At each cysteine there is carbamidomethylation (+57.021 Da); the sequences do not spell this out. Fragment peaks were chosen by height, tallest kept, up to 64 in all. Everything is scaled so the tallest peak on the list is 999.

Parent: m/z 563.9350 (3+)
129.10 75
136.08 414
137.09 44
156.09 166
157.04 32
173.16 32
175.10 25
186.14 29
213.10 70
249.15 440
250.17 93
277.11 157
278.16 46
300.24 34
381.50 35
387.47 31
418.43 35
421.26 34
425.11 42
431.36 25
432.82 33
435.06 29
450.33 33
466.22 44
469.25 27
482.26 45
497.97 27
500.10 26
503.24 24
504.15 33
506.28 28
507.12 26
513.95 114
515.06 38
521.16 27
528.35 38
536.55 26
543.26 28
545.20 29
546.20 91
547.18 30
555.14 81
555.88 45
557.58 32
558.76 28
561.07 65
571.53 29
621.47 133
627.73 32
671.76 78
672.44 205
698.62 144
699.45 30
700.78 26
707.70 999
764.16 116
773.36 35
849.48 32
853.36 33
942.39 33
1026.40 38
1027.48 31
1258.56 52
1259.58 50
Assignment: YLATSQPRPDSSSSGH (prob. 99%)
Mods: none
Calculated monoisotopic mass: 1688.7754 Da
Mass error: +4.6 ppm
Matched intensity: 61%
Bonds covered: 10 of 15
Precursor neutral mass: 1688.783 Da
Order not shown by the fragments: S5-Q6, P7-R8, P9-D10
Assigned peaks:
129.10 75 n/a
136.08 414 imm Y
137.09 44 n/a
156.09 166 y1
157.04 32 n/a
173.16 32 n/a
175.10 25 n/a
186.14 29 n/a
213.10 70 y2
249.15 440 a2
250.17 93 n/a
277.11 157 b2
278.16 46 n/a
300.24 34 y3
381.50 35 n/a
387.47 31 n/a
418.43 35 n/a
421.26 34 n/a
425.11 42 n/a
431.36 25 n/a
432.82 33 n/a
435.06 29 n/a
450.33 33 n/a
466.22 44 n/a
469.25 27 n/a
482.26 45 n/a
497.97 27 n/a
500.10 26 n/a
503.24 24 n/a
504.15 33 n/a
506.28 28 n/a
507.12 26 n/a
513.95 114 y10++
515.06 38 n/a
521.16 27 n/a
528.35 38 n/a
536.55 26 n/a
543.26 28 y6-H2O
545.20 29 n/a
546.20 91 n/a
547.18 30 n/a
555.14 81 n/a
555.88 45 n/a
557.58 32 n/a
558.76 28 n/a
561.07 65 y6
571.53 29 n/a
621.47 133 y12++
627.73 32 n/a
671.76 78 y13++
672.44 205 n/a
698.62 144 y14-H2O++ or y14-NH3++
699.45 30 n/a
700.78 26 n/a
707.70 999 y14++
764.16 116 y15++
773.36 35 y8
849.48 32 n/a
853.36 33 n/a
942.39 33 n/a
1026.40 38 y10
1027.48 31 y10 iso1
1258.56 52 n/a
1259.58 50 n/a

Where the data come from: The sample was sourced from Sus scrofa domesticus. The sample: strain: Duroc; material: seminal plasma extracellular vesicles; method: nano-LC C18, Orbitrap Fusion Lumos, positive mode, data-dependent acquisition. Digest: trypsin. Tandem mass spectra were obtained by HCD. Fragment masses are of low resolution, good to about 0.5 m/z.